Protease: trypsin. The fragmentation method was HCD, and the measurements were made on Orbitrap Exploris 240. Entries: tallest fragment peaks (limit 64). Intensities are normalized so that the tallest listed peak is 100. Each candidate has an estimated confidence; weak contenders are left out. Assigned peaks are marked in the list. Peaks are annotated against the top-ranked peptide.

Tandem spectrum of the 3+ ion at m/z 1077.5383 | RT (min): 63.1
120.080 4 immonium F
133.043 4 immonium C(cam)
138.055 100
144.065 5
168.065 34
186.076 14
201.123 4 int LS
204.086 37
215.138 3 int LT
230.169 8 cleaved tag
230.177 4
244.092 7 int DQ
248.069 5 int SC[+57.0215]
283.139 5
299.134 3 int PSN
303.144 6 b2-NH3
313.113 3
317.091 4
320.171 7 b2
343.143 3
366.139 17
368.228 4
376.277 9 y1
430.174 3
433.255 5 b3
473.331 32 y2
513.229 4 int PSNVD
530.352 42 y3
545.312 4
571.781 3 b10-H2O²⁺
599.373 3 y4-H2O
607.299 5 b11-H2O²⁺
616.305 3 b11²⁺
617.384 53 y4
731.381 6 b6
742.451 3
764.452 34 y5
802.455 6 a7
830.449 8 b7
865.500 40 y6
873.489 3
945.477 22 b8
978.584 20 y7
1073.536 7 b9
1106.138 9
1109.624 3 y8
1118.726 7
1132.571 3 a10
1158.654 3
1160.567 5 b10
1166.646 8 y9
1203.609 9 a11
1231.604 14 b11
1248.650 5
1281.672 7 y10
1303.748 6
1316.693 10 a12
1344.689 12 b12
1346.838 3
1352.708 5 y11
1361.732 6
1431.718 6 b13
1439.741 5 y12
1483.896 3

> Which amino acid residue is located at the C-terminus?
Lysine, symbol K.

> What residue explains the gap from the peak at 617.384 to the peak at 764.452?
Subtraction gives 147.068, which matches the residue mass of phenylalanine (F) (147.068).

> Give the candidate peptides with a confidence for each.
YRLPSNVDQSALSC[+57.0215]SLSADGMLTFSGPK[+229.1629]
Confidence: 0.99

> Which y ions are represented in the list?
y1, y2, y3, y4, y5, y6, y7, y8, y9, y10, y11 and y12.

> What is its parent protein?
Alpha-crystallin A chain (Cryaa, P24622), residues 141 to 168.

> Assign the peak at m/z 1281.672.
Peak m/z 1281.672 -> y10: the last 10 residues (DGMLTFSGPK), charge 1+.